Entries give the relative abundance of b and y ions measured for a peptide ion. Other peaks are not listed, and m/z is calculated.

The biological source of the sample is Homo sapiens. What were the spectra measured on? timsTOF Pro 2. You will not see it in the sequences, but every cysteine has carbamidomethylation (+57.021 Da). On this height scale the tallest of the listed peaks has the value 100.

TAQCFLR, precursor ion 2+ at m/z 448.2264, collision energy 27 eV
288.203 28 y2
435.271 59 y3
595.302 86 y4
723.361 100 y5
794.398 38 y6

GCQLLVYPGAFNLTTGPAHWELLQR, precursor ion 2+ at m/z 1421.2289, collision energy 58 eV
303.178 68 y2
529.346 37 y4
572.286 22 b5
671.354 100 b6
981.526 68 y7

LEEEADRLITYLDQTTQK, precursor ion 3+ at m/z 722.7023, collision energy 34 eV
243.134 21 b2
275.171 22 y2
376.219 44 y3
417.222 23 y7++
477.267 56 y4
478.738 45 b8++
535.280 31 b9++
549.277 19 y9++
585.804 9 b10++
605.325 40 y5
667.335 22 b11++
687.283 27 b6
720.352 100 y6
833.436 39 y7
833.444 58 y14++
843.384 40 b7
897.965 17 y15++
956.468 35 b8
962.487 12 y16++
996.500 29 y8
1027.008 34 y17++
1069.552 19 b9
1097.547 39 y9
1170.600 35 b10
1333.663 18 b11
1446.747 21 b12
1689.833 8 b14

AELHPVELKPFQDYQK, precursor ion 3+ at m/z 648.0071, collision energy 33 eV
201.087 39 b2
438.235 36 y3
451.230 20 b4
463.224 52 y7++
553.262 46 y4
631.351 9 b11++
647.351 46 b6
648.335 53 y10++
681.320 41 y5
697.869 10 y11++
746.396 54 y12++
752.893 33 b13++
776.394 24 b7
814.925 52 y13++
828.389 37 y6
889.478 9 b8
925.441 100 y7
935.989 33 y15++
1017.573 31 b9
1166.620 9 y9
1295.663 10 y10

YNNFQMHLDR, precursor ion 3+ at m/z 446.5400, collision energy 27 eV
270.648 94 y4++
403.230 94 y3
540.289 33 y4
671.329 100 y5
946.456 18 y7

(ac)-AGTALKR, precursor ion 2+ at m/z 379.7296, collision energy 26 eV
303.214 36 y2
416.298 100 y3
487.335 84 y4
588.383 34 y5
645.404 96 y6

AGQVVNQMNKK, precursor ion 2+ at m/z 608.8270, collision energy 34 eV
257.124 38 b3
356.193 100 b4
455.261 15 b5
520.291 56 y4
648.350 15 y5
762.393 18 y6
861.461 55 y7
960.530 79 y8

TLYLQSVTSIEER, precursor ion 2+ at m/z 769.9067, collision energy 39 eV
215.139 19 b2
304.162 41 y2
378.202 100 b3
433.204 73 y3
491.286 38 b4
546.288 57 y4
619.345 11 b5
633.320 66 y5
734.368 74 y6
805.445 32 b7
833.436 77 y7
920.468 57 y8
1048.527 62 y9
1161.611 28 y10
1324.674 8 y11